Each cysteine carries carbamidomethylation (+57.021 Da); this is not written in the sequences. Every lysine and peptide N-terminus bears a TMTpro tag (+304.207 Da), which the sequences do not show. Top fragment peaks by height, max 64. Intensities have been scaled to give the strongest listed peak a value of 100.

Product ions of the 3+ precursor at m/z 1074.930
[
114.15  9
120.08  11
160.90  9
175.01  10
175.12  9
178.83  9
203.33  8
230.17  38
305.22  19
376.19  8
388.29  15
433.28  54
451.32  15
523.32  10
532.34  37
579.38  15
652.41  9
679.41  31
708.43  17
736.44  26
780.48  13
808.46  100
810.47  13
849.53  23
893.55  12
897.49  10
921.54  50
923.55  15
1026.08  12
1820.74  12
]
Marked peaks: 808.46 -> b4, 433.28 -> b1, 921.54 -> b5, 532.34 -> b2, 679.41 -> b3, 305.22 -> cleaved tag, 708.43 -> y3, 451.32 -> y1, 579.38 -> y2, 120.08 -> Imm-F, 376.19 -> internal VFE
Peptide: QVFEIPSGEGFLDMIDKEQK, probability 0.90
Mods: only the fixed ones
Share of listed intensity explained: 58%
Cleavages seen: 8 of 19
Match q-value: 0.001
Protein: Phosducin-like protein (Pdcl, Q9DBX2)
Residues: 160-179
Neutral mass: 3221.768 Da
Residues whose order the peaks leave open: P6-K17

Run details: The biological source of the sample is Mus musculus. Medial prefrontal cortex lysed in SDS buffer with protease inhibitors, reduced with DTT, alkylated with iodoacetamide, acetone precipitated, digested, TMT labelled; LC-MS/MS on Orbitrap Fusion Lumos. Recorded for this sample: material: medial prefrontal cortex. Protease for the digest: trypsin. Spectra from Orbitrap Fusion Lumos.